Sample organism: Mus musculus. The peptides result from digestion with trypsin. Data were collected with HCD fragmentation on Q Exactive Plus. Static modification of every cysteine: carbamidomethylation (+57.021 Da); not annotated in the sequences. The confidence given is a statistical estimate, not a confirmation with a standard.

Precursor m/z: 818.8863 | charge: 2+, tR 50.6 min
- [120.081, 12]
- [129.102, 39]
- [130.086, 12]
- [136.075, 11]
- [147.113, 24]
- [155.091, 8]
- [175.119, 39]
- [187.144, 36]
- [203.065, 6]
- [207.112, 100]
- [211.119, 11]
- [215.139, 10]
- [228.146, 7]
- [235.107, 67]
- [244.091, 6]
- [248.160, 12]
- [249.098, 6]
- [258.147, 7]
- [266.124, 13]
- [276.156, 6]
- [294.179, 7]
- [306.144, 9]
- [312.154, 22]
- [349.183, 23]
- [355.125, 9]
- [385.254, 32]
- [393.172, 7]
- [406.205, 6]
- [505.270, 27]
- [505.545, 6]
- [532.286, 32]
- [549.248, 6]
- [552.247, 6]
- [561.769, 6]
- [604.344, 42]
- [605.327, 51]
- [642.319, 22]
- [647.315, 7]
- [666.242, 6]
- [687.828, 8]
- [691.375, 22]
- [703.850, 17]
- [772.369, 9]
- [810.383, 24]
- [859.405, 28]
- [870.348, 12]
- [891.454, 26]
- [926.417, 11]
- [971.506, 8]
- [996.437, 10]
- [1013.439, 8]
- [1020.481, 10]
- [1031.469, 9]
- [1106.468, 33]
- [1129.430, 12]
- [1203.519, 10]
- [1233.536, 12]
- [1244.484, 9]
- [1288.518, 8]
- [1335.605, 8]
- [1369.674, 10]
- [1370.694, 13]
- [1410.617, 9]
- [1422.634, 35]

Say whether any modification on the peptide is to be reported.
Modifications to report: none.

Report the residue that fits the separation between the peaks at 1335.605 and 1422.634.
The distance between the peaks is 87.029, which fits the residue mass of serine (S), 87.032.

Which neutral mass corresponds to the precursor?
It is 1635.758 Da, since (m/z − 1.00728) × 2 gives that value.

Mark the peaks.
* 604.34 = y6+
* 175.12 = y1+
* 187.14 = a2+
* 1422.63 = y14+
* 505.27 = y5+
* 891.45 = y9+
* 349.18 = y3+
* 691.38 = y7+
* 215.14 = b2+
* 1335.61 = y13+
* 258.15 = internal LSG

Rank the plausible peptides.
TLSGEEEAESVGVSSR, 99%

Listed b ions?
b2.